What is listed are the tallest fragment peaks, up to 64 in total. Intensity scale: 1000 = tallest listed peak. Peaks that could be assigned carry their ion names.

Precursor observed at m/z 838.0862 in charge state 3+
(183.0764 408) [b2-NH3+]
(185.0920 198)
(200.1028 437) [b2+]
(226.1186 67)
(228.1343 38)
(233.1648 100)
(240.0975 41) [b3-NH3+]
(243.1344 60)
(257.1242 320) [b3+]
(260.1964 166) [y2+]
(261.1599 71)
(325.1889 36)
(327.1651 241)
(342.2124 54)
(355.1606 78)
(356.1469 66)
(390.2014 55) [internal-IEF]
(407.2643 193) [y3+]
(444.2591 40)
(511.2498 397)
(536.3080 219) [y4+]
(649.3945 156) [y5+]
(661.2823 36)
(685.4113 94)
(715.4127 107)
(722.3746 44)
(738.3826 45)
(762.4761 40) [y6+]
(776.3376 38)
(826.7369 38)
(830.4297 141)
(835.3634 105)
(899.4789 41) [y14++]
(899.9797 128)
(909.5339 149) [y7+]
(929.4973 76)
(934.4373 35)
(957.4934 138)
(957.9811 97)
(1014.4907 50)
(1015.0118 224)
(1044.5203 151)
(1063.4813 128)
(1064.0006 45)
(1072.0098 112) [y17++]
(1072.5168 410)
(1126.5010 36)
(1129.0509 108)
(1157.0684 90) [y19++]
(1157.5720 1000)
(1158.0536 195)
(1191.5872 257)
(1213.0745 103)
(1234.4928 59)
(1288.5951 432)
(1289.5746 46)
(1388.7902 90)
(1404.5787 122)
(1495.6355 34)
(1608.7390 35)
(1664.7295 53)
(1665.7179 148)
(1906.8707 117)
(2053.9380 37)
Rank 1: AQGLDDDFIRDNQDFIIEFLK (99%)
Modifications: none; Elemental formula: C113H170N28O37; Theoretical neutral mass: 2511.2282 Da; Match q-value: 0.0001; From protein: Uncharacterized protein (SMACR_05207, A0A8S8ZTU8); Order not shown by the fragments: A1-Q2, F8-D14, L20-K21

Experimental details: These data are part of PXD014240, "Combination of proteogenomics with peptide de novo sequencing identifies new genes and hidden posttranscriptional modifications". Organism: Sordaria macrospora. Peptides were generated by digestion with trypsin.